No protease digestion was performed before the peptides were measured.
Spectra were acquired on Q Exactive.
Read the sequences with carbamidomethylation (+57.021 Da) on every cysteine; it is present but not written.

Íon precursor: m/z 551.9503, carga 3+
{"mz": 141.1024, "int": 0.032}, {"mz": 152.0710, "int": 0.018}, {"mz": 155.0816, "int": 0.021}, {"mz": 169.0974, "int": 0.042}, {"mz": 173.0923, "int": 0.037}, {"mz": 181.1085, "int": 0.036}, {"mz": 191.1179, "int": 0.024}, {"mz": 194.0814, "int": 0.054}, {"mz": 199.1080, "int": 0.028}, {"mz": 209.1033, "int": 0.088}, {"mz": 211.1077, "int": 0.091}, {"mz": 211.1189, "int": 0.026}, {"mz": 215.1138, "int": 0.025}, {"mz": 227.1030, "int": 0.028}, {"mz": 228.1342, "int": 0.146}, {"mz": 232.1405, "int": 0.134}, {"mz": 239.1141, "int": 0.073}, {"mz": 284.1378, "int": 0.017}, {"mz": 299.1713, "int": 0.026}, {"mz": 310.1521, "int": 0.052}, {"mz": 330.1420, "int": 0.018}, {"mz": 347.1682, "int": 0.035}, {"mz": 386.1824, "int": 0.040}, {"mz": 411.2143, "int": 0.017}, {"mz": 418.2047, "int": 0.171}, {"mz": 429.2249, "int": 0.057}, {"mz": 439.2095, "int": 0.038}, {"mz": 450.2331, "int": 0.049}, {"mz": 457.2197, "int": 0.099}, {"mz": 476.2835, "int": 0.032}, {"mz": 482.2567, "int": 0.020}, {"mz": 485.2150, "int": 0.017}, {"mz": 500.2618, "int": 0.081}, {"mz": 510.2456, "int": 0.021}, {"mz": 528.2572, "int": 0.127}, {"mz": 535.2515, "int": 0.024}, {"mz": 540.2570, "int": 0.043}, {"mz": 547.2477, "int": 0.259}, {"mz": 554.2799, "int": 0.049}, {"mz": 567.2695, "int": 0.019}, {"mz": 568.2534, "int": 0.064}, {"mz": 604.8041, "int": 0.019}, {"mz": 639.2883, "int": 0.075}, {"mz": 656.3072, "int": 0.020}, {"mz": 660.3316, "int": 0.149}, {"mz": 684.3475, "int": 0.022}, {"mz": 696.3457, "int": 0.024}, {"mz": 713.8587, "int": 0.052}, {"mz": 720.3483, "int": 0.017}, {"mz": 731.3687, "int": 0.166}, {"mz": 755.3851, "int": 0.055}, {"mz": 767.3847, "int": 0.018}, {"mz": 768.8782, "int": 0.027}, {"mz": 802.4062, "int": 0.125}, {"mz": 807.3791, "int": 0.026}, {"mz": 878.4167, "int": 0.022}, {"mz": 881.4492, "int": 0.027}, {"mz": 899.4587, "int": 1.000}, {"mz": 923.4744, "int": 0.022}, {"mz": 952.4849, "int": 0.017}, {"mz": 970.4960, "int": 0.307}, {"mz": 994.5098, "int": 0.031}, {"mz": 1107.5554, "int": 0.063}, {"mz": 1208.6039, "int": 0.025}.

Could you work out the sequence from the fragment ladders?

The precursor at m/z 551.9503 with charge 3+ has a neutral mass of 1652.829 Da.

The y ladder begins at 19.018 (water plus a proton) and is read from the C-terminus:
y2 232.1405: +213.1227 = possibly G + R, or N + V
y3 347.1682: +115.0277 = D
y4 418.2047: +71.0365 = A
y5 547.2477: +129.0430 = E
y6 660.3316: +113.0839 = L/I
y7 731.3687: +71.0371 = A
y8 802.4062: +71.0375 = A
y9 899.4587: +97.0525 = P
y10 970.4960: +71.0373 = A
y11 1107.5554: +137.0594 = H
y12 1208.6039: +101.0485 = T
Taking the last y ion from MH+ leaves 445.23 = a gap, left open

b series, read from the N-terminus, starting from a proton (1.007):
b2 228.1342: +227.1269 = possibly A + R, or L/I + N, or Q + V
b3 299.1713: +71.0371 = A
b ion 684.3475: +385.1762 = a gap, left open
b ion 755.3851: +71.0376 = A
b ion 923.4744: +168.0893 = possibly A + P
b ion 994.5098: +71.0354 = A

From b 299.1713, y 1208.6039 and the neutral mass: 147.07 = F

These singly charged ions give only part of the sequence: (227.1269 Da)AFTHAPAALEAD(213.1227 Da). L = Leu or Ile.

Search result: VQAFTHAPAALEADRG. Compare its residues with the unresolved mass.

227.1269 Da is VQ, whose residues add up to 227.127.
213.1227 Da is RG, whose residues add up to 213.123.
Its calculated mass is 1652.827 Da, and the precursor gives 1652.829.

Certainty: near certain
Identified fragments:
y9 899.46
y10 970.50
y5 547.25
y4 418.20
y7 731.37
y6 660.33
b2 228.13
y2 232.14
y8 802.41
AFTH internal 457.22
b2-NH3 211.11
HA internal 209.10
TH internal 239.11
y11 1107.56
b7 755.39
THA internal 310.15
y14^2+ 713.86
y11^2+ 554.28
y9^2+ 450.23
AP internal 169.10
FTH internal 386.18
HA-CO internal 181.11
y3 347.17
AP-CO internal 141.10
b10 994.51
y15-H2O^2+ 768.88
y9-H2O 881.45
TH-CO internal 211.12
b3 299.17
y12 1208.60
y2-NH3 215.11
b9 923.47
b6 684.35
y12^2+ 604.80
y3-NH3 330.14
y10-H2O 952.48